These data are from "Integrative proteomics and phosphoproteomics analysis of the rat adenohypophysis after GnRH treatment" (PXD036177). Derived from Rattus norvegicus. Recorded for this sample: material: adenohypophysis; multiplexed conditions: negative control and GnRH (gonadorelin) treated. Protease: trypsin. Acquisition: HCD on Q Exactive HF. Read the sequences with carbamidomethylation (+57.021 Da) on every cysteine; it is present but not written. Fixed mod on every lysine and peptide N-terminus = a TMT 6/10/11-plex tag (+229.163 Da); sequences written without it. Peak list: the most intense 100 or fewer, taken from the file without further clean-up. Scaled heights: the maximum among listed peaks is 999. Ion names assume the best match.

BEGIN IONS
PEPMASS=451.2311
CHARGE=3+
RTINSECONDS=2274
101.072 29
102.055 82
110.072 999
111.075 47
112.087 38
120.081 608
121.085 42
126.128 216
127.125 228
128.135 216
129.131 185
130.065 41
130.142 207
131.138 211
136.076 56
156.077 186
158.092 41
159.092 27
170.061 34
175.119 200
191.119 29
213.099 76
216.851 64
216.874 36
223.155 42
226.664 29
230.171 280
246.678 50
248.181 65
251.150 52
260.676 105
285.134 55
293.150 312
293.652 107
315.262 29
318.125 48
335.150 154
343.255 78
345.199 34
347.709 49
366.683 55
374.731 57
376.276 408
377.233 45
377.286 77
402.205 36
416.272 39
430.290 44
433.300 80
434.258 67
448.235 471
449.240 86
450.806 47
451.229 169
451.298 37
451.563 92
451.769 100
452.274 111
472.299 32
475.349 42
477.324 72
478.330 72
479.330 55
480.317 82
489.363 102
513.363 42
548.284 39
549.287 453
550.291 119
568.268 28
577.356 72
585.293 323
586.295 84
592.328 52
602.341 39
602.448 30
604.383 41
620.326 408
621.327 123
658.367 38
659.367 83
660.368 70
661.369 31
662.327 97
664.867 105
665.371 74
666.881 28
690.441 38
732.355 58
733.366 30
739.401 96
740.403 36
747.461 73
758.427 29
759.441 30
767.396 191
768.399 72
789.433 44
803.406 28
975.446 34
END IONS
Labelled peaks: {"175.119": "y1 +R", "335.150": "y2 +C", "448.235": "y3 +L", "585.293": "y4 +H", "293.150": "y4(2+)", "732.355": "y5 +F", "366.683": "y5(2+)", "803.406": "y6 +A", "402.205": "y6(2+)", "975.446": "y8 +GN[+0.9840]", "377.233": "b1 +F", "434.258": "b2 +G", "549.287": "b3 +N[+0.9840]", "620.326": "b4 +A", "767.396": "b5 +F", "158.092": "y1-NH3", "318.125": "y2-NH3", "568.268": "y4-NH3", "592.328": "a4", "739.401": "a5", "451.229": "precursor(3+)", "223.155": "internal HL-CO", "251.150": "internal HL", "285.134": "internal FH", "110.072": "H immonium", "112.087": "R-NH3 immonium", "120.081": "F immonium", "230.171": "whole tag", "126.128": "reporter ion", "127.125": "reporter ion", "128.135": "reporter ion", "129.131": "reporter ion", "130.142": "reporter ion", "131.138": "reporter ion", "111.075": "H immonium isotope", "121.085": "F immonium isotope", "293.652": "y4(2+) isotope", "449.240": "y3 isotope", "451.563": "precursor(3+) isotope", "550.291": "b3 isotope", "586.295": "y4 isotope", "621.327": "b4 isotope", "740.403": "a5 isotope", "768.399": "b5 isotope"}
ID: FGN[+0.9840]AFHLCR, 99%
Modifications: deamidation on N3; Monoisotopic mass: 1350.6706 Da; Share of listed intensity explained: 67%; Cleavages seen: 8 of 8; Protein match: Pre-mRNA-processing-splicing factor 8 (Prpf8, G3V6H2); Organism: Rattus norvegicus; Precursor neutral mass: 1350.671 Da; Order taken from the database: none